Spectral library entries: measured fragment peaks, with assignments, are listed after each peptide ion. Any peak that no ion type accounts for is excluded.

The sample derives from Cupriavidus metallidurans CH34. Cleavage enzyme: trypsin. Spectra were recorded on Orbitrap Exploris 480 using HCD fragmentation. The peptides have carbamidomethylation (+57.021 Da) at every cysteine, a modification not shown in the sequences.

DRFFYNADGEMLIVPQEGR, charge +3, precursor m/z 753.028
175.1199 37 y1
187.0709 12 internal AD
226.1187 15 internal PQ
232.1409 19 y2
293.6495 25 y5++
569.2710 10 y5-NH3
586.2950 100 y5
685.3619 65 y6
798.4556 56 y7
843.3851 10 b6
911.5287 22 y8
1029.4449 21 b8
1042.5632 12 y9
1086.4690 14 b9
1187.5114 13 a10
1215.4995 55 b10
1346.5438 22 b11
1431.6417 15 a12
1459.6448 14 b12
Confidence: near certain

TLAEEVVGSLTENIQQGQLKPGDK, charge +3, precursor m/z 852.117
185.1282 7 internal LA
186.0880 7 internal QG
187.1440 100 a2
197.1284 6 b2-H2O
201.0871 23 internal AE
201.1233 15 internal SL
215.1389 49 b2
229.1181 31 internal EV
240.1347 7 internal GSL-H2O
257.1251 6 internal QQ
258.1451 7 internal GSL
259.0925 10 internal EE
270.1084 8 internal PGD
286.1767 13 b3
319.1619 8 y3
330.1287 22 internal AEE
358.1619 7 internal EEV
398.2016 8 y4-H2O
415.2155 7 b4
416.2144 73 y4
429.1959 9 internal AEEV
526.2520 6 b5-H2O
544.3055 11 y5
643.3286 5 b6
657.3948 5 y6
842.4720 12 y8
906.9769 11 y17++
956.5099 10 y18++
970.5375 7 y9
1081.5618 8 y10-NH3
1098.5895 16 y10
1211.6627 6 y11
1325.7142 11 y12
1454.7615 7 y13
1555.7946 12 y14
1812.9481 8 y17
Confidence: near certain

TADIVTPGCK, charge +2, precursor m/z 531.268
129.1021 3 y1-H2O
133.0429 3 immonium C(cam)
145.0970 84 a2
147.1124 4 y1
155.0815 2 b2-H2O
173.0918 42 b2
187.0715 2 internal AD
199.1077 2 internal TP
201.1230 23 internal VT
229.1178 8 internal DI
270.1079 3 b3-H2O
288.1187 60 b3
300.1555 2 internal ADI
307.1429 12 y2
315.1119 12 internal PGC
328.1865 4 internal DIV
355.1966 2 internal VTPG
364.1632 10 y3
373.2091 7 a4
383.1912 2 b4-H2O
401.2022 4 b4
416.1602 3 internal TPGC
461.2171 100 y4
544.2544 6 y5-H2O
562.2649 33 y5
643.3279 5 y6-H2O
661.3331 24 y6
774.4158 9 y7
889.4443 22 y8
960.4847 2 y9
Confidence: near certain

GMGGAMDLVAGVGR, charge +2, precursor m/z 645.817
158.0930 8 y1-NH3
161.0738 51 a2
175.1183 49 y1
186.0875 22 internal GGA
189.0695 27 b2
215.1136 15 y2-NH3
232.1405 26 y2
246.0901 13 b3
247.0754 10 internal MD
331.2111 9 y3
374.1504 12 b5
388.2297 45 y4
459.2679 100 y5
558.3363 72 y6
671.4191 71 y7
786.4509 96 y8
917.4857 99 y9
988.5222 31 y10
1045.5424 24 y11
1102.5688 93 y12
Confidence: near certain